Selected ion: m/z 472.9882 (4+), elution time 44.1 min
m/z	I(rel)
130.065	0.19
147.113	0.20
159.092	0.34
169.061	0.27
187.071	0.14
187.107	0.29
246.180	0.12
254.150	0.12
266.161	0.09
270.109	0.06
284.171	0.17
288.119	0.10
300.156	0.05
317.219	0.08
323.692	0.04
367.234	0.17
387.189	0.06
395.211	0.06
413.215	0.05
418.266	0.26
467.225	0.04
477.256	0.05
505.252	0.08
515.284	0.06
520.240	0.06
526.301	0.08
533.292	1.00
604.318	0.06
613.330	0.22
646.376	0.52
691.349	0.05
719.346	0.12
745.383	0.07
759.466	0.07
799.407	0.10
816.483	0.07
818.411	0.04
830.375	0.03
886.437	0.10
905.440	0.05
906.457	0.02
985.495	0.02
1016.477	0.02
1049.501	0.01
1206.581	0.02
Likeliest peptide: GQDVGRYQVSWSLEHK (high, 99%)
Modified residues: none
Molecular formula: C83H125N25O26
Precursor mass error: +0.5 ppm
Share of listed intensity explained: 32%
Protein match: Translocon-associated protein subunit delta (Ssr4, Q62186)
Species: Mus musculus
Observed mass: 1887.924 Da
Order not shown by the fragments: G1-V4, G5-Q8
What each peak is:
| m/z | ion |
|---|---|
| 147.113 | y1 |
| 159.092 | immonium W |
| 169.061 | b2-NH3 |
| 266.161 | y2-H2O |
| 284.171 | y2 |
| 395.211 | y3-H2O |
| 413.215 | y3 |
| 467.225 | int SLEH |
| 505.252 | int GRYQ |
| 526.301 | y4 |
| 613.330 | y5 |
| 745.383 | y12^2 |
| 799.407 | y6 |
| 886.437 | y7 |
| 985.495 | y8 |

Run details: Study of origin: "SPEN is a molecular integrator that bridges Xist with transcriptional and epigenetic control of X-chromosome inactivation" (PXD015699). The biological material was derived from Mus musculus. Recorded for this sample: material: nuclear extract; extract: GFP-trap immunoprecipitate. Protease for the digest: trypsin. Instrument used: Q Exactive HF-X. Fragmentation used: HCD.